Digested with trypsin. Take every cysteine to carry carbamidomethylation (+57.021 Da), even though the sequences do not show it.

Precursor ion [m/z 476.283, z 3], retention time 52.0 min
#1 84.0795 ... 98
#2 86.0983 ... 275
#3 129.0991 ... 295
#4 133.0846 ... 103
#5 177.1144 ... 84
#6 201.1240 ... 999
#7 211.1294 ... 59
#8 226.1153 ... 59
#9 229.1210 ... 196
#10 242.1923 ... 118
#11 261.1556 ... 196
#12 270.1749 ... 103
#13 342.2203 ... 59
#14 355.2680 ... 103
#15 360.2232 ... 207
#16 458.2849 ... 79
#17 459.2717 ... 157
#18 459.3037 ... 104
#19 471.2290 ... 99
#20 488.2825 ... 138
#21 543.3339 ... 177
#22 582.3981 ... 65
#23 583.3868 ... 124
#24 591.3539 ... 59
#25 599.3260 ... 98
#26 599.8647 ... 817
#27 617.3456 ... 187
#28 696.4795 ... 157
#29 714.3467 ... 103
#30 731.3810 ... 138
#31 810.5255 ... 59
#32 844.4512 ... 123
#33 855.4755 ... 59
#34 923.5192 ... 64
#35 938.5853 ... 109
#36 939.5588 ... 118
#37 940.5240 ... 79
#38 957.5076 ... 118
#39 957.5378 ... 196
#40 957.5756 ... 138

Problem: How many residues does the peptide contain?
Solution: Number of residues: 12.

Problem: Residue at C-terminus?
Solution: The residue is lysine (K).

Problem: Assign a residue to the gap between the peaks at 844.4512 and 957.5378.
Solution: The interval measures 113.0866 and matches leucine or isoleucine (L/I), residue mass 113.0841.

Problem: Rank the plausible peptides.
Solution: DIIKLLNEQVNK
Estimated probability: 99%
Runners-up: none

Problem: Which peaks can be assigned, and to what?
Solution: 86.10 is imm(L/I) | 201.12 is a2 | 229.12 is b2 | 261.16 is y2 | 360.22 is y3 | 488.28 is y4 | 583.39 is b5 | 591.35 is y10-NH3^2+ | 599.33 is y5-H2O | 599.86 is y10^2+ | 714.35 is y6-NH3 | 731.38 is y6 | 844.45 is y7 | 939.56 is b8 | 940.52 is y8-NH3 | 957.54 is y8

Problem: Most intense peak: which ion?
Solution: The peak at m/z 201.1240 comes from a2, that is, the first 2 residues (DI), charge 1+, minus CO.